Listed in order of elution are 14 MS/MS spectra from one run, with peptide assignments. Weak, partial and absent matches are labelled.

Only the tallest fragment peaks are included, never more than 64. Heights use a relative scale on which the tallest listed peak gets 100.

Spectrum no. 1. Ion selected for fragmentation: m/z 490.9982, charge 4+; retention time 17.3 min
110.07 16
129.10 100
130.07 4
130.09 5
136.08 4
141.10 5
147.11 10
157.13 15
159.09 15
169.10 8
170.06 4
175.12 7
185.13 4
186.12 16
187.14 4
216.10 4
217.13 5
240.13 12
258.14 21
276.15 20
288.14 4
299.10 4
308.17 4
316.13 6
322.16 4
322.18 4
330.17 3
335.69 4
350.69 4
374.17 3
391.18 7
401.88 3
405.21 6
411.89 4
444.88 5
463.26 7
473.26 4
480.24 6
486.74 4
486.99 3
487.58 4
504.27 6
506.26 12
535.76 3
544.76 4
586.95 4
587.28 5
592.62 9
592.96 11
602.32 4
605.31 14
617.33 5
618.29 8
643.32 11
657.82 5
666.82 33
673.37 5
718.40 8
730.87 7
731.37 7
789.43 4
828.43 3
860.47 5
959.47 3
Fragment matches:
| m/z | ion |
|---|---|
| 110.07 | H immonium |
| 159.09 | W immonium |
| 169.10 | b2-NH3 |
| 175.12 | y1 |
| 186.12 | b2 |
| 322.16 | y5++ |
| 374.17 | int PFE |
| 405.21 | y3 |
| 444.88 | y10+++ |
| 480.24 | y7++ |
| 486.74 | p-NH3++++ |
| 486.99 | p-NH3++++ isotope |
| 487.58 | y11+++ |
| 506.26 | y4 |
| 535.76 | y8-H2O++ |
| 544.76 | y8++ |
| 592.62 | y13+++ |
| 592.96 | y13+++ isotope |
| 618.29 | y9++ |
| 643.32 | y5 |
| 657.82 | y10-H2O++ |
| 666.82 | y10++ |
| 730.87 | y11++ |
| 731.37 | y11++ isotope |
| 828.43 | y6 |
| 959.47 | y7 |
Call: GKWEKPFEMK(cam)HTTER
Confidence in the match: 0.85
Share of listed intensity explained: 39%; Organism: Bos taurus; Order not shown by the fragments: G1-K2, W3-E4, T13-E14

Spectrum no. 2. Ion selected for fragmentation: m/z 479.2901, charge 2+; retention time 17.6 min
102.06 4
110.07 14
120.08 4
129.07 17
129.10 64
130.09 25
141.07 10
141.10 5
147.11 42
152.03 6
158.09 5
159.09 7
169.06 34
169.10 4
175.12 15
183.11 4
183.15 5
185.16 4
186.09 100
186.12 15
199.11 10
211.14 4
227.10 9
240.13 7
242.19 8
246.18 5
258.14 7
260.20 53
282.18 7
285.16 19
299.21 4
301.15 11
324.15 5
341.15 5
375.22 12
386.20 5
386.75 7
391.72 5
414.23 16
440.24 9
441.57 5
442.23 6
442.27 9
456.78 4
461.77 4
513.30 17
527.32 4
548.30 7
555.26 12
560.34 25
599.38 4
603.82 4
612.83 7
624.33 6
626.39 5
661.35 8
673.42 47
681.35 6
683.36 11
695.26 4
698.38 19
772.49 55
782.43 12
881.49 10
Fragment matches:
| m/z | ion |
|---|---|
| 129.10 | y1-H2O |
| 130.09 | y1-NH3 |
| 147.11 | y1 |
| 158.09 | a2 |
| 169.06 | b2-NH3 |
| 186.09 | b2 |
| 242.19 | y2-H2O |
| 260.20 | y2 |
| 285.16 | b3 |
| 299.21 | int LK(cam) |
| 301.15 | int K(cam)D |
| 375.22 | y3 |
| 386.75 | y6++ |
| 414.23 | int LK(cam)D |
| 442.27 | y7-NH3++ |
| 513.30 | int VLK(cam)D |
| 527.32 | int LK(cam)DL |
| 560.34 | y4 |
| 673.42 | y5 |
| 681.35 | b6-NH3 |
| 698.38 | b6 |
| 772.49 | y6 |
Call: GQVLK(cam)DLK
Confidence in the match: 0.75

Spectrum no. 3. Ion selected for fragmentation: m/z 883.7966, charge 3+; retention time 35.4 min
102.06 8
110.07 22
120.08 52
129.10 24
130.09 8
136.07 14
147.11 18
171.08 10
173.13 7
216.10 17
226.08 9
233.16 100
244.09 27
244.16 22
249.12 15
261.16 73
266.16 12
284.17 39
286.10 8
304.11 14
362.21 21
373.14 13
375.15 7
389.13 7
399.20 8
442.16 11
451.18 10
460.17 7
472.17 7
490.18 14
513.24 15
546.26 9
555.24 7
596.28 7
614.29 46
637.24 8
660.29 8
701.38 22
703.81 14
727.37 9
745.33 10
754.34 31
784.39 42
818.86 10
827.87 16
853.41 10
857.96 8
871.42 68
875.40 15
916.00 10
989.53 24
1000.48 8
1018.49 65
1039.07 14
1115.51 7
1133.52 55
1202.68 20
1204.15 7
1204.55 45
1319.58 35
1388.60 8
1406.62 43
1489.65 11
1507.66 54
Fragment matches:
| m/z | ion |
|---|---|
| 102.06 | E immonium |
| 120.08 | F immonium |
| 129.10 | y1-H2O |
| 130.09 | y1-NH3 |
| 136.07 | Y immonium |
| 147.11 | y1 |
| 216.10 | a2 |
| 226.08 | b2-H2O |
| 244.09 | b2 |
| 373.14 | b3 |
| 442.16 | b4-H2O |
| 460.17 | b4 |
| 555.24 | b5-H2O |
| 701.38 | y6 |
| 857.96 | y14-NH3++ |
| 916.00 | y15++ |
| 989.53 | y16++ |
| 1039.07 | y17++ |
| 1202.68 | y10 |
Call: NEESLVFVQTDK(cam)PIYKPEQTVK
Confidence in the match: 0.35

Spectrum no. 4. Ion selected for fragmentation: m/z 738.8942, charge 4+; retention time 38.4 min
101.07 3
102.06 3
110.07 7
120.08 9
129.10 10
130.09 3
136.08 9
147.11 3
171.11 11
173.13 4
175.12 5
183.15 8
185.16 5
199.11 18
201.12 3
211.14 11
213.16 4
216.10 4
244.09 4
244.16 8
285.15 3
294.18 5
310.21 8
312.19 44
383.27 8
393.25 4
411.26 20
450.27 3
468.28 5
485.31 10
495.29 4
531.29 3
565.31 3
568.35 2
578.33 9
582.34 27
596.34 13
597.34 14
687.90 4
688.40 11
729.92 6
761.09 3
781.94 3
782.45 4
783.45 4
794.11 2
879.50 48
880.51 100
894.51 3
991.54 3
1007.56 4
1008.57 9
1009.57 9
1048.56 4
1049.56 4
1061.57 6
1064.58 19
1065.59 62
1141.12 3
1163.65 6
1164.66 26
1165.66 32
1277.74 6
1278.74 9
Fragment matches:
| m/z | ion |
|---|---|
| 101.07 | Q immonium |
| 102.06 | E immonium |
| 120.08 | F immonium |
| 136.08 | Y immonium |
| 175.12 | y1 |
| 216.10 | a2 |
| 244.09 | b2 |
| 531.29 | y8++ |
| 761.09 | y18+++ |
| 781.94 | y12++ |
| 794.11 | y19+++ |
| 1061.57 | y8 |
| 1141.12 | y18++ |
Call: NEESLVFVQTDKPIYKPEQTVK(cam)FR
Confidence in the match: 0.30
Close rivals: NEESLVFVQTDKPIYKPE(cam)QTVKFR 0.05
Localization is not certain.

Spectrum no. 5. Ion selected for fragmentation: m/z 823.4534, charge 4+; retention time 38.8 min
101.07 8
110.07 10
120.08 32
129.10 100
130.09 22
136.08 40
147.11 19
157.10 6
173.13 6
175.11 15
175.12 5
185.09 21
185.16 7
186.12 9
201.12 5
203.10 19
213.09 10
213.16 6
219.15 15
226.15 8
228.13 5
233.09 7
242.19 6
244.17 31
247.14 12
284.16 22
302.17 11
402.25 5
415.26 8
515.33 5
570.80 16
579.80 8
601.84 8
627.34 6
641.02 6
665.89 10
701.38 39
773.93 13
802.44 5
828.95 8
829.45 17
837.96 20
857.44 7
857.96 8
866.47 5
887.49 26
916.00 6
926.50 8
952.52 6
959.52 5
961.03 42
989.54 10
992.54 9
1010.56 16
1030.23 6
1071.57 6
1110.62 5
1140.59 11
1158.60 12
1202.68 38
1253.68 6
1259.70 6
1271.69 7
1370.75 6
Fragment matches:
| m/z | ion |
|---|---|
| 101.07 | Q immonium |
| 120.08 | F immonium |
| 129.10 | y1-H2O |
| 130.09 | y1-NH3 |
| 136.08 | Y immonium |
| 147.11 | y1 |
| 173.13 | int TV-CO |
| 175.11 | a2 |
| 185.09 | b2-H2O |
| 185.16 | int VL-CO |
| 201.12 | int TV |
| 203.10 | b2 |
| 213.16 | int VL |
| 219.15 | int VF-CO |
| 226.15 | int KP |
| 228.13 | int VQ |
| 247.14 | int VF |
| 284.16 | b3-H2O |
| 302.17 | b3 |
| 415.26 | b4 |
| 570.80 | b10-H2O++ |
| 579.80 | b10++ |
| 601.84 | y10++ |
| 627.34 | b11-H2O++ |
| 641.02 | y16+++ |
| 665.89 | y11++ |
| 701.38 | y6 |
| 773.93 | y13++ |
| 828.95 | y14-H2O++ |
| 829.45 | y14-NH3++ |
| 837.96 | y14++ |
| 887.49 | y15++ |
| 926.50 | y23+++ |
| 952.52 | y16-NH3++ |
| 959.52 | y24+++ |
| 961.03 | y16++ |
| 992.54 | y8 |
| 1010.56 | y17++ |
| 1030.23 | y26+++ |
| 1071.57 | b9 |
| 1110.62 | y19++ |
| 1140.59 | b10-H2O |
| 1158.60 | b10 |
| 1202.68 | y10 |
| 1253.68 | b11-H2O |
| 1271.69 | b11 |
| 1370.75 | b12 |
Call: TTVLVK(cam)NEESLVFVQTDKPIYKPEQTVK
Confidence in the match: 0.50
Close rivals: TTVLVKNE(cam)ESLVFVQTDKPIYKPEQTVK 0.10; TTVLVKNEE(cam)SLVFVQTDKPIYKPEQTVK 0.10
Localization is not certain.

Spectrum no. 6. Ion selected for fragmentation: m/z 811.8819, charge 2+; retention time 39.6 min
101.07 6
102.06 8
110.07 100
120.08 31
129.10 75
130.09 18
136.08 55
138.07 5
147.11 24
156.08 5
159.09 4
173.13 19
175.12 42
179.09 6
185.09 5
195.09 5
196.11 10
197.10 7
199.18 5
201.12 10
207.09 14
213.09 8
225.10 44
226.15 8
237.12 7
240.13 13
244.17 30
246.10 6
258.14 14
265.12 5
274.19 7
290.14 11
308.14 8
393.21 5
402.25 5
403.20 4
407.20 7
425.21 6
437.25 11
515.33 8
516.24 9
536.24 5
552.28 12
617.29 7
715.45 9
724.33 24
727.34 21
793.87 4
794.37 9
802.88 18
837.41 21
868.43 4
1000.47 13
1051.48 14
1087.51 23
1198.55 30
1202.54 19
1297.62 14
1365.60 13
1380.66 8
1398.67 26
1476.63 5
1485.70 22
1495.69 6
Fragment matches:
| m/z | ion |
|---|---|
| 102.06 | E immonium |
| 110.07 | H immonium |
| 120.08 | F immonium |
| 173.13 | int TV-CO |
| 175.12 | y1 |
| 197.10 | a2 |
| 201.12 | int TV |
| 207.09 | b2-H2O |
| 225.10 | b2 |
| 290.14 | y2 |
| 308.14 | b3-H2O |
| 407.20 | b4-H2O |
| 425.21 | b4 |
| 516.24 | y4 |
| 727.34 | y6 |
| 802.88 | p-H2O++ |
| 1051.48 | y9 |
| 1198.55 | y10 |
| 1297.62 | y11 |
| 1380.66 | y12-H2O |
| 1398.67 | y12 |
| 1485.70 | y13 |
Call: HSTVFD(-h2o)NLPNPEDR
Confidence in the match: 0.85
Share of listed intensity explained: 47%; Organism: Bos taurus; Order not shown by the fragments: D6-L8, P9-N10, P11-E12

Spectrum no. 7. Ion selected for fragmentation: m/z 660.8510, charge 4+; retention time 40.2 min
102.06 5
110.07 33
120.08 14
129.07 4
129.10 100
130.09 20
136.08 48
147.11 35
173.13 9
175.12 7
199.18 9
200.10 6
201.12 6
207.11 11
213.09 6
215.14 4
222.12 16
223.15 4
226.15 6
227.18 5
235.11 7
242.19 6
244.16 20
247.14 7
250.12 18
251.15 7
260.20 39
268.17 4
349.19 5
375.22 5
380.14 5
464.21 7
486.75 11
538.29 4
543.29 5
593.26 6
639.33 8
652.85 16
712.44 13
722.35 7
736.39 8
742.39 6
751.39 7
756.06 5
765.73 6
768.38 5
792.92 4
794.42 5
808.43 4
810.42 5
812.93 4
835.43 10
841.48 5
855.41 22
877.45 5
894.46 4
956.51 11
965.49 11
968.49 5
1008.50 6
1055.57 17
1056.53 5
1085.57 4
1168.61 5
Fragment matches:
| m/z | ion |
|---|---|
| 102.06 | E immonium |
| 110.07 | H immonium |
| 129.10 | y1-H2O |
| 130.09 | y1-NH3 |
| 136.08 | Y immonium |
| 147.11 | y1 |
| 242.19 | y2-H2O |
| 260.20 | y2 |
| 375.22 | y3 |
| 380.14 | int TYD |
| 486.75 | b9++ |
| 538.29 | y4 |
| 543.29 | b10++ |
| 639.33 | y5 |
| 722.35 | b7 |
| 756.06 | b19+++ |
| 768.38 | y6 |
| 835.43 | b8 |
| 855.41 | y7 |
| 968.49 | y8 |
| 1085.57 | b10 |
| 1168.61 | y10 |
Call: KYASSANLHLPK(hex)LSISETYDLK
Confidence in the match: 0.85
Share of listed intensity explained: 54%; Organism: Bos taurus; Order not shown by the fragments: K1-N7, P11-K12, L13-S14

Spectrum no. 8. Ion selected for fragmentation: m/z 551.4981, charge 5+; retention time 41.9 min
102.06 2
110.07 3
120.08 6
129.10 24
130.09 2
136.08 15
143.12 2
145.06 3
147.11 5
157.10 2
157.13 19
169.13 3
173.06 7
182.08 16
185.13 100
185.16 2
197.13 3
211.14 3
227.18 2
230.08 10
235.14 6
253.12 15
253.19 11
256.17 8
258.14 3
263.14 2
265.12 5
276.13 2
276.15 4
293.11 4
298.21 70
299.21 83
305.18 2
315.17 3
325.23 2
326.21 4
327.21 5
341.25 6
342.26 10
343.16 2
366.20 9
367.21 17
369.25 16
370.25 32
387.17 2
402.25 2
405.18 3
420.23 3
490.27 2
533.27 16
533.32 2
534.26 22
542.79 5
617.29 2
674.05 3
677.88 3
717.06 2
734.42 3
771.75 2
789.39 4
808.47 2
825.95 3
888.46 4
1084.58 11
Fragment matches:
| m/z | ion |
|---|---|
| 102.06 | E immonium |
| 110.07 | H immonium |
| 120.08 | F immonium |
| 129.10 | y1-H2O |
| 130.09 | y1-NH3 |
| 136.08 | Y immonium |
| 145.06 | a2 |
| 147.11 | y1 |
| 173.06 | b2 |
| 230.08 | b3 |
| 305.18 | y3 |
| 315.17 | a4 |
| 343.16 | b4 |
| 542.79 | y10++ |
| 674.05 | y19+++ |
| 717.06 | y20+++ |
| 789.39 | y7 |
| 825.95 | y15++ |
| 888.46 | y8 |
| 1084.58 | y10 |
Call: DGGLVYEAGLKPNNLKPVVAEFHGTK
Confidence in the match: 0.90
Share of listed intensity explained: 18%; Organism: Bos taurus; Order not shown by the fragments: D1-G2, V5-Y6, A8-K11, P12-K16, P17-V18, A20-H23, G24-T25

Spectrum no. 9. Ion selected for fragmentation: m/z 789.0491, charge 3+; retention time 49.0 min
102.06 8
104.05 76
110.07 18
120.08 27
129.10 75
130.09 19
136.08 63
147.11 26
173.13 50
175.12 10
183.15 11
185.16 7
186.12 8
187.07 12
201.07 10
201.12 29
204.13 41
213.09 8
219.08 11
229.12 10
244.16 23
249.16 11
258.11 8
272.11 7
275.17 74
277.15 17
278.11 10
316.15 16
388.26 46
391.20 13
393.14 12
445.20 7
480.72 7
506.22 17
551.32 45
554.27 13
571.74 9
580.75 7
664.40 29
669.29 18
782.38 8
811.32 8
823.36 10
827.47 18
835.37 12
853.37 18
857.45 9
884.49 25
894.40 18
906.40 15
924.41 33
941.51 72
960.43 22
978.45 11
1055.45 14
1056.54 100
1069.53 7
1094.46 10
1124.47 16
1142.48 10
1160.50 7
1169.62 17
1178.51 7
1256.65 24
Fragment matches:
| m/z | ion |
|---|---|
| 102.06 | E immonium |
| 104.05 | M immonium |
| 129.10 | y1-H2O |
| 130.09 | y1-NH3 |
| 136.08 | Y immonium |
| 147.11 | y1 |
| 173.13 | int SL-CO |
| 186.12 | y2-H2O |
| 187.07 | int GE |
| 201.07 | int MS-H2O |
| 201.12 | int SL |
| 204.13 | y2 |
| 219.08 | int MS |
| 229.12 | int LD |
| 249.16 | int YL-CO |
| 258.11 | int GEA |
| 275.17 | y3 |
| 277.15 | int YL |
| 278.11 | int GGY |
| 316.15 | int SLD |
| 388.26 | y4 |
| 391.20 | int GGYL |
| 393.14 | int DGGY |
| 445.20 | b7-H2O++ |
| 480.72 | b8-H2O++ |
| 551.32 | y5 |
| 664.40 | y6 |
| 827.47 | y7 |
| 884.49 | y8 |
| 941.51 | y9 |
| 960.43 | b8-H2O |
| 978.45 | b8 |
| 1056.54 | y10 |
| 1169.62 | y11 |
| 1178.51 | b10-H2O |
| 1256.65 | y12 |
Call: IMK(hex)GEADAMSLDGGYLYIAGK
Confidence in the match: 0.90
Share of listed intensity explained: 74%; Organism: Bos taurus; Order not shown by the fragments: I1-A8

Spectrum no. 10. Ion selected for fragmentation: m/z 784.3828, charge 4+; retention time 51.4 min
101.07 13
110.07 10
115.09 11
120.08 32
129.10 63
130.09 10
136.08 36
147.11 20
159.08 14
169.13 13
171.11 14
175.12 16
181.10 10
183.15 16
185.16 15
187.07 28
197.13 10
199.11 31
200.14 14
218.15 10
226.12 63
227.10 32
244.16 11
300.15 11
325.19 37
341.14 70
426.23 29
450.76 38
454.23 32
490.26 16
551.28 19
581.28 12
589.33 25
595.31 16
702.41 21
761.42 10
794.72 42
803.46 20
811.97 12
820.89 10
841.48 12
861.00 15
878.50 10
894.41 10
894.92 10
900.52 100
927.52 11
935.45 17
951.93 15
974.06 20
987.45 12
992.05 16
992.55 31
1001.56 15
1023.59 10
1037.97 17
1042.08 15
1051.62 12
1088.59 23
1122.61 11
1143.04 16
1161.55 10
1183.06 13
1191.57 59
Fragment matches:
| m/z | ion |
|---|---|
| 101.07 | Q immonium |
| 120.08 | F immonium |
| 129.10 | y1-H2O |
| 130.09 | y1-NH3 |
| 136.08 | Y immonium |
| 147.11 | y1 |
| 159.08 | a2 |
| 187.07 | b2 |
| 200.14 | y2-H2O |
| 218.15 | y2 |
| 300.15 | b3 |
| 325.19 | int NLP |
| 341.14 | int PEN |
| 454.23 | int IPEN |
| 551.28 | int PENLP |
| 595.31 | int PPLTAD |
| 794.72 | y21+++ |
| 820.89 | y14++ |
| 951.93 | y16++ |
| 987.45 | y17++ |
| 1037.97 | y18++ |
| 1143.04 | y20++ |
| 1183.06 | b22-H2O++ |
| 1191.57 | y21++ |
Call: DAIPENLPPLTADFAEDKDVCKNYQEAK
Confidence in the match: 0.90
Share of listed intensity explained: 44%; Organism: Bos taurus; Order not shown by the fragments: D1-A2, P4-L7, P9-L10, D13-F14, A15-E26

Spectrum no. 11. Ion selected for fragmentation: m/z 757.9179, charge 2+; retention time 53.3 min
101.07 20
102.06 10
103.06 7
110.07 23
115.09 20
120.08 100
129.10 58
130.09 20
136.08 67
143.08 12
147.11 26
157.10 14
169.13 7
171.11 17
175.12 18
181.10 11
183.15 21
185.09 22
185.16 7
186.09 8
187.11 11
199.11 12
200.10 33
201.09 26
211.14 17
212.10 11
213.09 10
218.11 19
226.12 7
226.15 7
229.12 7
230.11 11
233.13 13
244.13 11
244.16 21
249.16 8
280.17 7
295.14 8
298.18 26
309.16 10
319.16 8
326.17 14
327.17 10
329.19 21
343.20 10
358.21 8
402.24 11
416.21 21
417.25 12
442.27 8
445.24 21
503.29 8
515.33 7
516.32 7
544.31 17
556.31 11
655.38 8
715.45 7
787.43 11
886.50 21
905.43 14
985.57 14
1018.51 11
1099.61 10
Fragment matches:
| m/z | ion |
|---|---|
| 101.07 | Q immonium |
| 120.08 | F immonium |
| 157.10 | a2 |
| 185.09 | b2 |
| 200.10 | y2-H2O |
| 201.09 | y2-NH3 |
| 218.11 | y2 |
| 280.17 | b3-H2O |
| 298.18 | b3 |
| 309.16 | int PTQ-H2O |
| 319.16 | y3 |
| 327.17 | int PTQ |
| 343.20 | int VGK(cm) |
| 358.21 | int PLF |
| 416.21 | y4 |
| 417.25 | a4 |
| 442.27 | int VGK(cm)V |
| 445.24 | b4 |
| 516.32 | a5 |
| 544.31 | b5 |
| 787.43 | b7 |
| 886.50 | b8 |
| 985.57 | b9 |
| 1099.61 | b10 |
Call: SPLFVGK(cm)VVNPTQA
Confidence in the match: 0.75

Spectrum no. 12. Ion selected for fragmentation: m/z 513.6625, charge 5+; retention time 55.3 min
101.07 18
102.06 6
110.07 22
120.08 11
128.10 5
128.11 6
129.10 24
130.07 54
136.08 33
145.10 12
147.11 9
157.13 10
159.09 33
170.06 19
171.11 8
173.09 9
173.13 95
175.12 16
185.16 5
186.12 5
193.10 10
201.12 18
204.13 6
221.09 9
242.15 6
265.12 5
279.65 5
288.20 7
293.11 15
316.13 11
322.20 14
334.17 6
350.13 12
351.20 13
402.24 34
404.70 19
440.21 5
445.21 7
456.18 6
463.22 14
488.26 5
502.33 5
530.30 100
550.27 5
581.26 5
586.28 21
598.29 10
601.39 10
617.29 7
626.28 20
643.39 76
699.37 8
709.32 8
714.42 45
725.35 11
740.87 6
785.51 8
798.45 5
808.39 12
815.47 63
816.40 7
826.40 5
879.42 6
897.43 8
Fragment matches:
| m/z | ion |
|---|---|
| 101.07 | Q immonium |
| 102.06 | E immonium |
| 110.07 | H immonium |
| 120.08 | F immonium |
| 129.10 | y1-H2O |
| 147.11 | y1 |
| 159.09 | W immonium |
| 173.13 | a2 |
| 186.12 | y2-H2O |
| 201.12 | b2 |
| 204.13 | y2 |
| 334.17 | y3-NH3 |
| 351.20 | y3 |
| 488.26 | y4 |
| 816.40 | y7 |
| 826.40 | b8-NH3 |
Call: TVGGK(cam)EDVIWELLNHAQEHFGK
Confidence in the match: 0.20
Close rivals: TVGGKEDVIWELLNH(cam)AQEHFGK 0.10
Localization is not certain.

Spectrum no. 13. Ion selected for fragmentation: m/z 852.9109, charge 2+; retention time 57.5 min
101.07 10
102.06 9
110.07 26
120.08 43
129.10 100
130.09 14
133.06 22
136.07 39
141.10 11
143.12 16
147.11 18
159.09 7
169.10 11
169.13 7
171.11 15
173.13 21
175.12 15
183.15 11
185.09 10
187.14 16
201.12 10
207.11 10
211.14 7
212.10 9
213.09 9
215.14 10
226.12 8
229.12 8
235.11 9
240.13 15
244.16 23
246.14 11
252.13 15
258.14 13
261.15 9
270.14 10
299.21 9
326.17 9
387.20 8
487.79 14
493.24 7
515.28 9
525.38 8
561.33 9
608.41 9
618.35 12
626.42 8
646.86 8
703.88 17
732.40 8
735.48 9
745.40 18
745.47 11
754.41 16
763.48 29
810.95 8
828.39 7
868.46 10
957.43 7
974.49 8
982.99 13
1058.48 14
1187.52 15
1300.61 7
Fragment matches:
| m/z | ion |
|---|---|
| 102.06 | E immonium |
| 120.08 | F immonium |
| 129.10 | y1-H2O |
| 130.09 | y1-NH3 |
| 143.12 | a2 |
| 147.11 | y1 |
| 171.11 | b2 |
| 240.13 | b3-H2O |
| 258.14 | b3 |
| 261.15 | y2 |
| 387.20 | b4-H2O |
| 493.24 | y4 |
| 828.39 | y7 |
| 957.43 | y8 |
| 1058.48 | y9 |
| 1187.52 | y10 |
| 1300.61 | y11 |
Call: GISFLETESTFMTNK
Confidence in the match: 0.99
Share of listed intensity explained: 35%; Organism: Bos taurus; Order not shown by the fragments: G1-I2, S9-F11, M12-T13

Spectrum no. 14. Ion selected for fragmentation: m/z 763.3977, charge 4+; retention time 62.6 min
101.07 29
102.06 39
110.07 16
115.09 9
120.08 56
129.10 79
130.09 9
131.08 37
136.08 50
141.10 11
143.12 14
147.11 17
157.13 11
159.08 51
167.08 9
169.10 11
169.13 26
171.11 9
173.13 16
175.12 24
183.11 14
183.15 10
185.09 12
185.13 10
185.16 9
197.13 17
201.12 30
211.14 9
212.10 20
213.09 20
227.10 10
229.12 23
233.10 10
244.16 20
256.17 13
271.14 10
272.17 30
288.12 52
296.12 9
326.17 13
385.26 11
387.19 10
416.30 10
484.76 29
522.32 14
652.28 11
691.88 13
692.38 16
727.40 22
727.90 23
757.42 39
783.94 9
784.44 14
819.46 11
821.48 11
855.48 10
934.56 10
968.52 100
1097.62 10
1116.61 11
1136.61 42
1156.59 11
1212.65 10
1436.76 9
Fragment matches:
| m/z | ion |
|---|---|
| 101.07 | Q immonium |
| 102.06 | E immonium |
| 110.07 | H immonium |
| 131.08 | a2 |
| 136.08 | Y immonium |
| 159.08 | b2 |
| 175.12 | y1 |
| 288.12 | b3 |
| 387.19 | b4 |
| 416.30 | y3 |
| 484.76 | y8++ |
| 757.42 | y6 |
| 968.52 | y8 |
| 1116.61 | y20++ |
| 1136.61 | y10 |
| 1436.76 | y13 |
Call: SAEVEMTAYVILAHVTAQPAPNPEDLKR
Confidence in the match: 0.90
Share of listed intensity explained: 42%; Organism: Bos taurus; Order not shown by the fragments: S1-A2, E5-A8, Y9-V15, T16-Q18, P19-A20, P21-N22, P23-D25, L26-K27

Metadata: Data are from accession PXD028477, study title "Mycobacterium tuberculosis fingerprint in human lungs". Species listed for the study: Homo sapiens and Mycobacterium tuberculosis H37Rv. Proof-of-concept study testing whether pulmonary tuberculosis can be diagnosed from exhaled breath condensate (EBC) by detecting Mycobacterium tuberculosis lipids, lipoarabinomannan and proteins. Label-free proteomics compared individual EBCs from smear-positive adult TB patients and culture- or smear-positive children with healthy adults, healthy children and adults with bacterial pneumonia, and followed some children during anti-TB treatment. Sample conditions: material: exhaled breath condensate; extract: total protein, trypsin digest. The peptides come from proteins digested with trypsin. Run on Q Exactive HF-X.